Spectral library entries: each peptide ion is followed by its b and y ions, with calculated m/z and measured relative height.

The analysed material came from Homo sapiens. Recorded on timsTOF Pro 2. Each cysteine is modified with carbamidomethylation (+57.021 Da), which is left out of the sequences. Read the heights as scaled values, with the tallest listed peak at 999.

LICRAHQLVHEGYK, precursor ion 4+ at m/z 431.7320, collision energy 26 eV
#1 310.176	455 <y2>
#2 317.153	628 <y5(2+)>
#3 367.198	891 <y3>
#4 376.205	375 <b6(2+)>
#5 423.229	680 <y7(2+)>
#6 440.235	999 <b7(2+)>
#7 496.240	319 <y4>
#8 496.777	647 <b8(2+)>
#9 543.307	389 <b4>
#10 546.311	483 <b9(2+)>
#11 614.344	342 <b5>
#12 633.299	478 <y5>
#13 732.367	746 <y6>
#14 749.373	835 <y12(2+)>
#15 751.403	352 <b6>
#16 845.452	403 <y7>
#17 973.510	192 <y8>

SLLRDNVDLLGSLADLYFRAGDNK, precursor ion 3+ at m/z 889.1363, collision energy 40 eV
#1 261.156	407 <y2>
#2 457.241	671 <b8(2+)>
#3 513.783	999 <b9(2+)>
#4 585.336	446 <b5>
#5 598.835	441 <b11(2+)>
#6 642.351	524 <b12(2+)>
#7 660.342	353 <y6>
#8 763.884	504 <y14(2+)>
#9 791.925	455 <b15(2+)>
#10 807.411	490 <y7>
#11 820.426	446 <y15(2+)>
#12 913.474	215 <b8>
#13 970.474	181 <y8>
#14 1026.558	211 <b9>
#15 1083.558	348 <y9>
#16 1117.102	676 <b20(2+)>
#17 1139.642	294 <b10>
#18 1145.613	328 <b21(2+)>
#19 1196.663	113 <b11>
#20 1198.585	392 <y10>
#21 1203.127	348 <b22(2+)>
#22 1269.622	446 <y11>
#23 1283.695	289 <b12>
#24 1382.706	274 <y12>

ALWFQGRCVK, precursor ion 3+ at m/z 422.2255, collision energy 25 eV
#1 374.200	978 <y6(2+)>
#2 447.734	941 <y7(2+)>
#3 540.774	978 <y8(2+)>
#4 562.313	381 <y4>
#5 597.316	999 <y9(2+)>
#6 619.334	647 <y5>
#7 747.393	510 <y6>
#8 894.461	985 <y7>

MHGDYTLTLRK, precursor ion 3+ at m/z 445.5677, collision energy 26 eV
#1 269.107	390 <b2>
#2 315.719	141 <y5(2+)>
#3 326.128	360 <b3>
#4 416.298	349 <y3>
#5 441.155	546 <b4>
#6 447.774	431 <y7(2+)>
#7 505.287	435 <y8(2+)>
#8 517.346	999 <y4>
#9 533.798	82 <y9(2+)>
#10 594.795	279 <b10(2+)>
#11 602.328	420 <y10(2+)>
#12 604.218	516 <b5>
#13 630.430	758 <y5>
#14 705.266	186 <b6>
#15 731.477	501 <y6>
#16 818.350	182 <b7>
#17 894.541	301 <y7>
#18 919.398	78 <b8>
#19 1009.568	249 <y8>
#20 1066.589	264 <y9>

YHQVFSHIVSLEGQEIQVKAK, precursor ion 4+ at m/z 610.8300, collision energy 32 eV
#1 301.130	506 <b2>
#2 346.245	376 <y3>
#3 429.188	94 <b3>
#4 445.313	399 <y4>
#5 450.212	560 <b7(2+)>
#6 506.754	506 <b8(2+)>
#7 528.257	220 <b4>
#8 573.372	403 <y5>
#9 599.804	475 <b10(2+)>
#10 665.372	999 <y12(2+)>
#11 675.325	461 <b5>
#12 714.906	403 <y13(2+)>
#13 771.448	255 <y14(2+)>
#14 813.407	479 <b14(2+)>
#15 815.499	229 <y7>
#16 1000.579	202 <y9>

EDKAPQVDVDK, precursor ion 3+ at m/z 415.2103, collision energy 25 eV
#1 262.140	559 <y2>
#2 361.208	649 <y3>
#3 444.209	241 <b4>
#4 476.235	377 <y4>
#5 575.304	999 <y5>
#6 669.320	612 <b6>
#7 800.415	460 <y7>
#8 871.452	371 <y8>
#9 883.416	570 <b8>

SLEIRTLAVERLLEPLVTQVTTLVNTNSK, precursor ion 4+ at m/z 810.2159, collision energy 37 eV
#1 449.235	367 <y4>
#2 489.267	377 <y9(2+)>
#3 563.278	420 <y5>
#4 602.830	951 <y11(2+)>
#5 653.354	638 <y12(2+)>
#6 662.347	733 <y6>
#7 747.954	978 <b13(2+)>
#8 775.431	393 <y7>
#9 812.475	574 <b14(2+)>
#10 813.483	494 <b7>
#11 861.001	213 <b15(2+)>
#12 876.479	675 <y8>
#13 917.543	999 <b16(2+)>
#14 967.078	733 <b17(2+)>
#15 977.526	441 <y9>
#16 985.562	409 <y18(2+)>
#17 1017.602	399 <b18(2+)>
#18 1076.595	627 <y10>
#19 1081.631	691 <b19(2+)>
#20 1131.165	287 <b20(2+)>
#21 1204.653	287 <y11>
#22 1305.701	361 <y12>

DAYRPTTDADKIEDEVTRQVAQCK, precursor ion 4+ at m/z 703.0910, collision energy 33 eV
#1 506.236	756 <b4>
#2 506.239	774 <y4>
#3 553.741	568 <b10(2+)>
#4 605.308	406 <y5>
#5 609.817	418 <y10(2+)>
#6 667.330	812 <y11(2+)>
#7 674.331	162 <b12(2+)>
#8 704.336	999 <b6>
#9 731.851	425 <y12(2+)>
#10 738.852	418 <b13(2+)>
#11 788.393	156 <y13(2+)>
#12 805.384	537 <b7>
#13 909.954	818 <y15(2+)>
#14 920.411	562 <b8>
#15 960.945	624 <b17(2+)>
#16 991.448	687 <b9>
#17 1053.510	462 <y18(2+)>
#18 1103.025	618 <b19(2+)>
#19 1106.475	375 <b10>

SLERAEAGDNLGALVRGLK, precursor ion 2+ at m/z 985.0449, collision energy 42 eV
#1 686.347	517 <b6>
#2 929.432	999 <b9>
#3 1040.657	670 <y10>
#4 1043.475	346 <b10>
#5 1155.684	431 <y11>

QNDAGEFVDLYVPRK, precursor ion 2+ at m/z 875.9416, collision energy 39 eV
#1 400.267	999 <y3>
#2 499.335	446 <y4>
#3 662.398	427 <y5>
#4 775.482	779 <y6>
#5 861.374	691 <b8>
#6 890.509	421 <y7>
#7 976.401	201 <b9>
#8 989.578	327 <y8>
#9 1136.646	258 <y9>
#10 1393.747	364 <y12>

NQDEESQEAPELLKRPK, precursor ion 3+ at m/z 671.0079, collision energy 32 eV
#1 244.166	416 <y2>
#2 358.136	444 <b3>
#3 400.267	198 <y3>
#4 487.178	246 <b4>
#5 490.816	313 <y8(2+)>
#6 590.856	626 <y10(2+)>
#7 616.221	230 <b5>
#8 641.446	297 <y5>
#9 654.885	519 <y11(2+)>
#10 698.401	999 <y12(2+)>
#11 703.253	392 <b6>
#12 754.530	491 <y6>
#13 827.444	349 <y14(2+)>
#14 884.957	864 <y15(2+)>
#15 960.354	333 <b8>
#16 980.625	36 <y8>
#17 1051.662	246 <y9>
#18 1180.705	258 <y10>

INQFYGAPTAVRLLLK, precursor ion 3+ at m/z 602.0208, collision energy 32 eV
#1 228.134	163 <b2>
#2 356.193	372 <b3>
#3 457.313	330 <y8(2+)>
#4 503.261	395 <b4>
#5 505.840	444 <y9(2+)>
#6 541.358	333 <y10(2+)>
#7 569.869	725 <y11(2+)>
#8 642.466	336 <y5>
#9 651.401	999 <y12(2+)>
#10 724.935	561 <y13(2+)>
#11 741.535	238 <y6>
#12 772.933	317 <b14(2+)>
#13 788.964	607 <y14(2+)>
#14 794.383	327 <b7>
#15 812.572	379 <y7>
#16 829.475	278 <b15(2+)>
#17 845.986	144 <y15(2+)>
#18 913.619	173 <y8>
#19 1010.672	718 <y9>
#20 1081.709	189 <y10>
#21 1138.731	304 <y11>
#22 1301.794	153 <y12>
#23 1318.690	170 <b12>
#24 1431.774	101 <b13>